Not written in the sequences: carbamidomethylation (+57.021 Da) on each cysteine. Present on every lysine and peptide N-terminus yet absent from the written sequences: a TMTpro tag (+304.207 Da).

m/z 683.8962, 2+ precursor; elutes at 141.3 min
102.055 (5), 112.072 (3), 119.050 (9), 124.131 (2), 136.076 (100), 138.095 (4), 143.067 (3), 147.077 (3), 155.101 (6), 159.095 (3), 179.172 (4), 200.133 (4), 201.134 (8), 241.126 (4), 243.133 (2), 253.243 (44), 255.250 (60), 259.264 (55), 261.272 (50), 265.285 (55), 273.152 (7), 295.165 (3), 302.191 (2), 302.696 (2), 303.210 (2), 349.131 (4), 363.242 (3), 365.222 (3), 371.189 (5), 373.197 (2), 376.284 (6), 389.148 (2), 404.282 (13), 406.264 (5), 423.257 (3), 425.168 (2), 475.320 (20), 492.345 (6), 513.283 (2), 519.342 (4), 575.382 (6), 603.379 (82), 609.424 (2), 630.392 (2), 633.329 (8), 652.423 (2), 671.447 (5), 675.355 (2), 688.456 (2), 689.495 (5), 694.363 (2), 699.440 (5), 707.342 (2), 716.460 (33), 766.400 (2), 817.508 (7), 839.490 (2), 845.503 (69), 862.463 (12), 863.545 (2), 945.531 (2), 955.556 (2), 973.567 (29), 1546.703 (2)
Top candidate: VAQLEQVYI [secure]
Mods: only the fixed ones | Formula: C57[13C]7H104N12[15N]2O18 | Mass error: -3.7 ppm | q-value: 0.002 | Neutral mass: 1365.778 Da | Peptide ends: one end was not made by the enzyme | Residues the ladder does not order: Y8-I9
Ions assigned:
ion	m/z
immonium E	102.06
immonium Y	136.08
internal LE	243.13
y2	295.17
a1	376.28
b1	404.28
b2	475.32
a3	575.38
b3	603.38
y5-H2O	633.33
b4-NH3	699.44
b4	716.46
a5	817.51
b5	845.50
b6-H2O	955.56
b6	973.57

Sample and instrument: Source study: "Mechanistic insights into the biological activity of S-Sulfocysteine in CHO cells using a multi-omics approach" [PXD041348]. organism=Cricetulus griseus. Sample details: run type: fraction series; strain: CHO-K1 GS; material: cells; extract: tryptic peptides, high pH reversed-phase fraction; fraction: fraction 2. Proteins were digested with trypsin. Spectra from timsTOF Pro.